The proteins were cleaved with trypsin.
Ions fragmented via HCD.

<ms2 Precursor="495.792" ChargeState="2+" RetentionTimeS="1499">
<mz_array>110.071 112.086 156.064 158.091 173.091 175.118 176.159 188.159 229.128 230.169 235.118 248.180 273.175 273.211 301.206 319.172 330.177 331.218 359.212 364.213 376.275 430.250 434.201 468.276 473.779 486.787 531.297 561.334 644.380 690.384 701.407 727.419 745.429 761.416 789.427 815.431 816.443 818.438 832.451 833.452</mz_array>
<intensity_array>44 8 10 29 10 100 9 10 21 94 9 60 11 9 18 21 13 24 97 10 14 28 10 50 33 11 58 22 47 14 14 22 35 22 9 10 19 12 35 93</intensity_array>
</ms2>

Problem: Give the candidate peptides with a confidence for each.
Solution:
* [TMT6plex]-AETLTAR [99%]

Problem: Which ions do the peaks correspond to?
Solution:
175.118	y1
561.334	y5
690.384	y6
301.206	b1
430.250	b2
531.297	b3
644.380	b4
745.429	b5
158.091	y1-NH3
229.128	y2-NH3
330.177	y3-NH3
727.419	b5-H2O
273.211	a1
486.787	prec-H2O 2+
112.086	imm(R-NH3)
230.169	cleaved tag

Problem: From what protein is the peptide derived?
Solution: Histone-lysine N-methyltransferase SUV39H2 (Suv39h2, Q9EQQ0, Mus musculus), residues 38 to 44; it is shared, with other genes numbering 1.

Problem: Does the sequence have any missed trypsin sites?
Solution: Zero.